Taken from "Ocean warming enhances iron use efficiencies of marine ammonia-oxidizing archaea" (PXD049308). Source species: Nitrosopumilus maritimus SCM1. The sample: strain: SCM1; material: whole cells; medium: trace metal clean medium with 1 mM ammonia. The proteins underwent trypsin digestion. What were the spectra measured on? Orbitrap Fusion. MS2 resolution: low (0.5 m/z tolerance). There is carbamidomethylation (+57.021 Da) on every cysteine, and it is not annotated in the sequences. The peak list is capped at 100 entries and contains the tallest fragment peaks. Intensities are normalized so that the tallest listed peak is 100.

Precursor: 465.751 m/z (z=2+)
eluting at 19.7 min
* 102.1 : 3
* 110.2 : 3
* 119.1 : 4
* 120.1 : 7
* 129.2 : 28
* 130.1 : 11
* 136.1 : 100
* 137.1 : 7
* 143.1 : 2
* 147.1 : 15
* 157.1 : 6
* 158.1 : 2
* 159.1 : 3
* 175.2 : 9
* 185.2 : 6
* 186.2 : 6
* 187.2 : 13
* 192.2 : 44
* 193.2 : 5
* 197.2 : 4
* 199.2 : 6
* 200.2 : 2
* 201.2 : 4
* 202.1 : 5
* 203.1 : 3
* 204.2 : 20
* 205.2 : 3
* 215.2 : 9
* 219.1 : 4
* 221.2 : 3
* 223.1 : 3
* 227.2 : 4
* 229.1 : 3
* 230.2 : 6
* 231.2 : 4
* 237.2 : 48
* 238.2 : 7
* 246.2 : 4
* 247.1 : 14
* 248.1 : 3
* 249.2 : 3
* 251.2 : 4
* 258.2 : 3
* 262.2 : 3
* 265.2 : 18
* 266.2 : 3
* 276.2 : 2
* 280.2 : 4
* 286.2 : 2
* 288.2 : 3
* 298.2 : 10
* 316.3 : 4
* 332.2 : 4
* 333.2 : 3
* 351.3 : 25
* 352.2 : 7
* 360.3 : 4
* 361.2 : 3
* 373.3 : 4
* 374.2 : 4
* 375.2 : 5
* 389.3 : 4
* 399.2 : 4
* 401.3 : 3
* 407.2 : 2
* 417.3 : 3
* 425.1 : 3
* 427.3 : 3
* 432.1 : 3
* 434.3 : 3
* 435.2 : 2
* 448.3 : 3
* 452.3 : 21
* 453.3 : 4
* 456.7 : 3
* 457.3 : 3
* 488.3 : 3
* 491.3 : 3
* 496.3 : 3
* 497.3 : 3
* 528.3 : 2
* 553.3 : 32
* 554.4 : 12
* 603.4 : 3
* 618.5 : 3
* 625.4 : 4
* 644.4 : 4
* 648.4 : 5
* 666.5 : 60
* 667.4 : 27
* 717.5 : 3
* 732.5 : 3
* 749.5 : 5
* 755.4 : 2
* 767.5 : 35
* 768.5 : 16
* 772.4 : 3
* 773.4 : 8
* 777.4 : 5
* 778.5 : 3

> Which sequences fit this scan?
YTLTTFGK [secure]

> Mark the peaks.
immonium F	120.1
y1-H2O	129.2
y1	147.1
y2-NH3	187.2
y2	204.2
a2	237.2
b2-H2O	247.1
b2	265.2
y3	351.3
y3 iso1	352.2
b3-H2O	360.3
y4-H2O	434.3
y4	452.3
y4 iso1	453.3
y5	553.3
y5 iso1	554.4
y6-H2O	648.4
y6	666.5
y6 iso1	667.4
y7-H2O	749.5
y7	767.5
y7 iso1	768.5

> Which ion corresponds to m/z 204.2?
The peak at m/z 204.2 is the ion y2, which here means the last 2 residues (GK), charge 1+.

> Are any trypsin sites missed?
Zero missed sites.